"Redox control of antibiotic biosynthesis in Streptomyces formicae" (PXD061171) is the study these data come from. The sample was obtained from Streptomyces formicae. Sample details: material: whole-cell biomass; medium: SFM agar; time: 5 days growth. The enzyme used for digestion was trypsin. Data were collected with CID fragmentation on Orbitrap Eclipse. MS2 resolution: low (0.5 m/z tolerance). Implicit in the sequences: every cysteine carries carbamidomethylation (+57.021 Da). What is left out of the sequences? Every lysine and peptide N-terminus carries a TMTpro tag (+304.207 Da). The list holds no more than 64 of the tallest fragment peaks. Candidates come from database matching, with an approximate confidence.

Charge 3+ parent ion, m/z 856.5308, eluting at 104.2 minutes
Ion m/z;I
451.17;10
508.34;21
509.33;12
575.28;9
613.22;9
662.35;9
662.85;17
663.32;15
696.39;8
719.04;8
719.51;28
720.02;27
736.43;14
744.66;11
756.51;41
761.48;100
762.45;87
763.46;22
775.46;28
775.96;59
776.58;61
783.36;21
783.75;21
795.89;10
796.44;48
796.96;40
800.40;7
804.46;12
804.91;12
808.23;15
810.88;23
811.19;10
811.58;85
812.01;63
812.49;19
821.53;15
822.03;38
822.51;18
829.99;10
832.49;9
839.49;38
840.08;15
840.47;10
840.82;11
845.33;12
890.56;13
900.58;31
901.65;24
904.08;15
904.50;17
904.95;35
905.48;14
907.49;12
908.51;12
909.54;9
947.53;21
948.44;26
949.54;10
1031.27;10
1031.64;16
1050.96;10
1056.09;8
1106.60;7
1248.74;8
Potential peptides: {"VLGGGLVPGAVVLLAGEPGVGK": 0.90}
Molecular formula: C106[13C]14H205N25[15N]4O31
Mass error: -0.1 ppm
Matched intensity: 23%
Backbone bonds with an ion: 9 of 21
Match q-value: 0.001
Source protein: DNA repair protein RadA (radA, A0A291QD67)
Neutral mass: 2566.571 Da
Residues whose order the peaks leave open: V1-V7, P8-V12, P18-V20
Peak labels: 451.17 is y1, 508.34 is y2, 662.35 is b12++, 719.04 is b13++, 761.48 is y5, 775.96 is b14++, 811.19 is b15++, 839.49 is b16++, 890.56 is y6, 900.58 is b7, 904.08 is b17++, 947.53 is y7